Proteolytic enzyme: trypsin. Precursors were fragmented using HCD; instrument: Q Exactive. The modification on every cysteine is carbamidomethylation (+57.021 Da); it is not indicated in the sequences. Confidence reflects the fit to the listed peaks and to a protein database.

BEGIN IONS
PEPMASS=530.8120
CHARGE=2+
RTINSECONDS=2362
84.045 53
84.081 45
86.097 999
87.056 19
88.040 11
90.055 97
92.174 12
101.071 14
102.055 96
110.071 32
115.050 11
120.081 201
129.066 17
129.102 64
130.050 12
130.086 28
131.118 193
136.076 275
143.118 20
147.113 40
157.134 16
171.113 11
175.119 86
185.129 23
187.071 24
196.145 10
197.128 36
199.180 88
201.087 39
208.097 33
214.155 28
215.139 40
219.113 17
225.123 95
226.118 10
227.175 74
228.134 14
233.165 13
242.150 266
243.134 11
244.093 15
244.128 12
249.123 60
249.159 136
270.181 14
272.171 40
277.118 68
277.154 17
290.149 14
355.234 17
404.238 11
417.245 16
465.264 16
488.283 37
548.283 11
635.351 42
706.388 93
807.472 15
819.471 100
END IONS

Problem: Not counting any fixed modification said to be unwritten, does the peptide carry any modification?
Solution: No modification to report.

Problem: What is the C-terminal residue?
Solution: That is arginine (R).

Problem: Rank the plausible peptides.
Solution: LQIAFALER
Reliability: 99%

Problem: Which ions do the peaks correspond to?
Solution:
ion	m/z
imm. L/I	86.097
b2	242.150
imm. F	120.081
y7	819.471
imm. E	102.055
b2-NH3	225.123
y6	706.388
y1	175.119
imm. E-H2O	84.045
y5	635.351
internal LE-CO	215.139
y4	488.283
a2	214.155
internal IA	185.129
internal AF	219.113
b3	355.234
internal IA-CO	157.134
y8-H2O(2+)	465.264
y3	417.245
imm. Q	101.071
internal AFA	290.149
internal LE	243.134

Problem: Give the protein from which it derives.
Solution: 2-isopropylmalate synthase (leuA, B6ELK0), residues 29 to 37.

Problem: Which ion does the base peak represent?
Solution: You are looking at imm. L/I at m/z 86.097, which corresponds to the immonium ion of leucine or isoleucine.

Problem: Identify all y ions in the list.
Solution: y1, y3, y4, y5, y6 and y7.

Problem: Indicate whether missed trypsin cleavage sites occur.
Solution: None were missed.